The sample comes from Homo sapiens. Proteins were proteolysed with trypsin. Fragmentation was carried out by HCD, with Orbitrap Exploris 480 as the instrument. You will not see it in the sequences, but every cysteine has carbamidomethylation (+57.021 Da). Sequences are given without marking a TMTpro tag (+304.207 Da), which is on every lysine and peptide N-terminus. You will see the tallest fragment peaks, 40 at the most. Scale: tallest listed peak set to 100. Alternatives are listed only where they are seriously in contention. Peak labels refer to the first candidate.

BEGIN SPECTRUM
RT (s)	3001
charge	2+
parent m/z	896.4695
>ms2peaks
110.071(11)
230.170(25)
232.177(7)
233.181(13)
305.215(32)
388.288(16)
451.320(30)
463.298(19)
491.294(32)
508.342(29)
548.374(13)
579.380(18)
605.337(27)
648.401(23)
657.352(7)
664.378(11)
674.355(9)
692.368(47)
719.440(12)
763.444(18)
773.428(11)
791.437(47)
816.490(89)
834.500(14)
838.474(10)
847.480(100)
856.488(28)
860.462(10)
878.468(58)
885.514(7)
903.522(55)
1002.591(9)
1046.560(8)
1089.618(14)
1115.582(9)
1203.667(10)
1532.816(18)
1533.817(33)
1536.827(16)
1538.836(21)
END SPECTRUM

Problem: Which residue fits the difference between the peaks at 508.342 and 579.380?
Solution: The residue mass of alanine (A) is 71.037, which matches the gap of 71.038.

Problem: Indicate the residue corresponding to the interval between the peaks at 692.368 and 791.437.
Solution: Measured gap 99.069 versus residue mass 99.068: a match to valine (V).

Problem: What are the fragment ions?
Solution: y1 (451.320); y2 (508.342); y3 (579.380); b1 (491.294); b2 (605.337); b3 (692.368); b4 (791.437); b5 (878.468); b7 (1046.560); y4-H3PO4 (648.401); y5-H3PO4 (719.440); y6-H3PO4 (816.490); y7-H3PO4 (903.522); y8-H3PO4 (1002.591); y9-H3PO4 (1089.618); y10-H3PO4 (1203.667); b3-H2O (674.355); b4-H2O (773.428); b5-H2O (860.462); b8-H3PO4 (1115.582); a1 (463.298); a3 (664.378); a4 (763.444); precursor-H3PO4^2 (847.480); intact tag (305.215)

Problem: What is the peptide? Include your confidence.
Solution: WNSVSPAS(+79.97)AGK, 99%